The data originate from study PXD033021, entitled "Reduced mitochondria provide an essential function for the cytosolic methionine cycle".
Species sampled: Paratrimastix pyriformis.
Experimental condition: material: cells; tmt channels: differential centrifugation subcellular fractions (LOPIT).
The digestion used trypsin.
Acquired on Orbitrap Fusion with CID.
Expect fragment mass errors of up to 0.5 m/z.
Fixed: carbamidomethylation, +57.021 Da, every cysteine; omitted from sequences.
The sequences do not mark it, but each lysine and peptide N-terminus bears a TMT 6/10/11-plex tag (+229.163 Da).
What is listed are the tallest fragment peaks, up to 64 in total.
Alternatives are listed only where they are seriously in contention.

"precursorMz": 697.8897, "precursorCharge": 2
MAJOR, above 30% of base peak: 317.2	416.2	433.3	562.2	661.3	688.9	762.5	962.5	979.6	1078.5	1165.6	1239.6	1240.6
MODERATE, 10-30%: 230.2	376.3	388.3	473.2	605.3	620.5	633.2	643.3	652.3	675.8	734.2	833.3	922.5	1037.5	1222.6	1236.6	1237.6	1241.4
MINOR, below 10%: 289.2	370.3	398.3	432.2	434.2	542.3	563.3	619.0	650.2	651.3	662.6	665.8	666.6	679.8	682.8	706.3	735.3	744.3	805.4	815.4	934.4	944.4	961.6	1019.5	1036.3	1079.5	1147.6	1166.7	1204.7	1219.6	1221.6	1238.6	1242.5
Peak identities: 376.3 (y1 +K) | 433.3 (y2 +G) | 562.2 (y3 +E) | 661.3 (y4 +V) | 762.5 (y5 +T) | 922.5 (y6 +C) | 979.6 (y7 +G) | 1078.5 (y8 +V) | 317.2 (b1 +S) | 416.2 (b2 +V) | 473.2 (b3 +G) | 633.2 (b4 +C) | 734.2 (b5 +T) | 833.3 (b6 +V) | 962.5 (b7 +E) | 1019.5 (b8 +G) | 643.3 (y4-H2O) | 744.3 (y5-H2O) | 961.6 (y7-H2O) | 398.3 (b2-H2O) | 815.4 (b6-H2O) | 944.4 (b7-H2O) | 289.2 (a1) | 388.3 (a2) | 605.3 (a4) | 706.3 (a5) | 805.4 (a6) | 934.4 (a7) | 688.9 (precursor-H2O++) | 434.2 (y2 isotope) | 563.3 (y3 isotope) | 735.3 (b5 isotope) | 1079.5 (y8 isotope)
Top candidate: SVGCTVEGK
Certainty: 99%
Molecular formula: C53[13C]8H105N13[15N]2O19S | Theoretical neutral mass: 1393.7641 Da | Error: +0.5 ppm | Bond coverage: 8 of 8 | Protein: 60S ribosomal protein L12-A (PAPYR_9600, A0ABQ8UAS1) | Residues: 138-146 | Order not shown by the fragments: none